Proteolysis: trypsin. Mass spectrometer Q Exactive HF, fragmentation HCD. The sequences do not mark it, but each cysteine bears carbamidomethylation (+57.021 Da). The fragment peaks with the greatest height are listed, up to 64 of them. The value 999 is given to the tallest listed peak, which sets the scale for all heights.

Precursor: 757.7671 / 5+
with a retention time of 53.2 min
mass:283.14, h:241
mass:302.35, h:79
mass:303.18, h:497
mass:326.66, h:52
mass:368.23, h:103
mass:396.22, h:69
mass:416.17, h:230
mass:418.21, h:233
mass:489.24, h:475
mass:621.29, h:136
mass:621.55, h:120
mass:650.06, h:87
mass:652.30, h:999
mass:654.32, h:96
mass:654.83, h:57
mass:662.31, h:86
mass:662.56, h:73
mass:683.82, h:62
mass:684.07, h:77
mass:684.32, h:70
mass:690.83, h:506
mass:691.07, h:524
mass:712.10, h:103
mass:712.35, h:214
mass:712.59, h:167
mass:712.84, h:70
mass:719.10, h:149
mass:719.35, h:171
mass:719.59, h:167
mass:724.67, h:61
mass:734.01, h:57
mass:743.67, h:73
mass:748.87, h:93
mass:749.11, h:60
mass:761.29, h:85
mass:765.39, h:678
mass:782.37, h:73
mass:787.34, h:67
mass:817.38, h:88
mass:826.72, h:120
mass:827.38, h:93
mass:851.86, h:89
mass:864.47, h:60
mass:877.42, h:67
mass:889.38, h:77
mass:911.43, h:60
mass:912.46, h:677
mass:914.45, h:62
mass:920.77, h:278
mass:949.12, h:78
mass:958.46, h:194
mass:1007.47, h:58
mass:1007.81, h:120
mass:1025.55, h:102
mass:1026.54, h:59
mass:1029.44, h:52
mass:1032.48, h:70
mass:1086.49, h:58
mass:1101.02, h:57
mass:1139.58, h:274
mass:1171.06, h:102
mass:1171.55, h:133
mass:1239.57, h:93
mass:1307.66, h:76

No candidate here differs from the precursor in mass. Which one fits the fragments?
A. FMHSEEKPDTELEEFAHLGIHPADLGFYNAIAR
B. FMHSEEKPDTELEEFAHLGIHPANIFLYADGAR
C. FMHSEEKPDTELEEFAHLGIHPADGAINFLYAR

Candidate B. Tally of matched b and y ions: 12 for A, 23 for B and 12 for C.

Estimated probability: 0.99
Matched peaks: 283.14 (int. PAN), 303.18 (y(3)), 326.66 (y(6)²⁺), 396.22 (int. PANI), 416.17 (b(3)), 418.21 (y(4)), 489.24 (y(5)), 652.30 (y(6)), 761.29 (b(6)), 765.39 (y(7)), 787.34 (b(13)²⁺), 826.72 (b(21)³⁺), 851.86 (b(14)²⁺), 864.47 (y(16)²⁺), 889.38 (b(7)), 912.46 (y(8)), 920.77 (b(24)³⁺), 958.46 (b(25)³⁺), 1007.47 (b(26)³⁺), 1025.55 (y(9)), 1029.44 (b(17)²⁺), 1139.58 (y(10)), 1171.06 (b(20)²⁺), 1239.57 (b(21)²⁺), 1307.66 (y(12))